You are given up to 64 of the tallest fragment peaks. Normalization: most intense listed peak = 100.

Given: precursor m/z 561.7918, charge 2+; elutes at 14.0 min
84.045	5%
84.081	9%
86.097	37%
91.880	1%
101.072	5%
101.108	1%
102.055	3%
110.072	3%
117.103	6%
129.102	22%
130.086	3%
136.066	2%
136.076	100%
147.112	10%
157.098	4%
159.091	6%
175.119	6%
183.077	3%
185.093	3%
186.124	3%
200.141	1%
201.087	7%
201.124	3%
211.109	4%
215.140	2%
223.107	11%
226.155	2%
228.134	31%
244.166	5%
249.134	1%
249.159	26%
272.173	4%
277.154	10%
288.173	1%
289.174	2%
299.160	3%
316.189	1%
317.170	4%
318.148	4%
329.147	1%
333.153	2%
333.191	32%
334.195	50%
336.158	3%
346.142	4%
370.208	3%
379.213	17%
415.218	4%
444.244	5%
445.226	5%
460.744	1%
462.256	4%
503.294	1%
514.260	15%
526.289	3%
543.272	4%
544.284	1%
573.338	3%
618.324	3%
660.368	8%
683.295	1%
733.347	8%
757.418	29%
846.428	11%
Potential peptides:
1. IYIDDNNKK, probability 99%
Mods: none
Mass error: -2.4 ppm
Bonds covered: 5 of 8
Protein's organism: Homo sapiens
Measured neutral mass: 1121.569 Da
Peak assignments: 147.112 y1+, 503.294 y4+, 618.324 y5+, 733.347 y6+, 846.428 y7+, 277.154 b2+, 129.102 y1-H2O+, 130.086 y1-NH3+, 249.159 a2+, 84.081 immonium K-NH3, 86.097 immonium L/I, 101.108 immonium K, 136.076 immonium Y

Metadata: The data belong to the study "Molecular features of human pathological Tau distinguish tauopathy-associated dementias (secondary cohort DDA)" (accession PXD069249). Biological source: Homo sapiens. Recorded for this sample: material: brain tissue, Brodmann area 39; extract: sarkosyl-insoluble fraction; clinical group: progressive supranuclear palsy. The proteins were cleaved with trypsin. Fragmentation: HCD; instrument: Q Exactive HF.